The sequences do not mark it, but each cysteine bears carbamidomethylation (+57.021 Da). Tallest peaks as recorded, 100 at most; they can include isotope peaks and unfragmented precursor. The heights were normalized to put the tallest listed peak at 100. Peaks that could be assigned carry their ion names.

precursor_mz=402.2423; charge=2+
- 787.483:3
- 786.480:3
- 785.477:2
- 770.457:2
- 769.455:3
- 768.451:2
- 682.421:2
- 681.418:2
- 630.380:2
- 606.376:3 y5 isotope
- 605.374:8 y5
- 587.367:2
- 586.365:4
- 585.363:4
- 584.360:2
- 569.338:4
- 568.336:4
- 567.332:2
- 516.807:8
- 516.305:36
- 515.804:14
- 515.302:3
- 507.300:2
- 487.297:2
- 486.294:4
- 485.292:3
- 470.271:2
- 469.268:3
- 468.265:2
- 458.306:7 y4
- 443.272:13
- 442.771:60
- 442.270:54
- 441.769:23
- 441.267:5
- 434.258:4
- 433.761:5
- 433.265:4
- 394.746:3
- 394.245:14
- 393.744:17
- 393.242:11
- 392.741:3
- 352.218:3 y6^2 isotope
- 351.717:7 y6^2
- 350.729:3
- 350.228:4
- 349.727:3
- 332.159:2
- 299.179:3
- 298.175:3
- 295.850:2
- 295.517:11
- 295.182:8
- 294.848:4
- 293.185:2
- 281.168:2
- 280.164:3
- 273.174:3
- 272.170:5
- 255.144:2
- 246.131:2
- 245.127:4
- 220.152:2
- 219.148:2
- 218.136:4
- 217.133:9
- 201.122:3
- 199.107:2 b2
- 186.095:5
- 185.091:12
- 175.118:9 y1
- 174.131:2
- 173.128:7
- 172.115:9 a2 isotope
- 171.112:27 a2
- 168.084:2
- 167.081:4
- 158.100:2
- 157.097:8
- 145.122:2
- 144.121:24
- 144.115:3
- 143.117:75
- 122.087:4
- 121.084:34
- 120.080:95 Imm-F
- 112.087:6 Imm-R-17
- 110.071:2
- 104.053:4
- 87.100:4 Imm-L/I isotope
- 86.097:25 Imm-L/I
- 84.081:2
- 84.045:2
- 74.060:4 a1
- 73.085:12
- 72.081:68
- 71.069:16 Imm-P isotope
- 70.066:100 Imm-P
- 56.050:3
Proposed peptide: TPFGLIR, probability 85%; or something unlisted, probability 15%
Formula: C38H62N10O9
Precursor mass error: -0.1 ppm
Cleavages seen: 4 of 6
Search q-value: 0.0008
Organism: Sparus aurata
Order not fixed by the main ion series: G4-I6

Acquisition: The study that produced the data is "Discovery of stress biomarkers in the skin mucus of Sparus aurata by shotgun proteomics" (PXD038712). The sample was sourced from Sparus aurata. The sample: material: skin mucus; treatment: repeated net-handling. For digestion, trypsin was used. The instrument in this experiment was Q Exactive.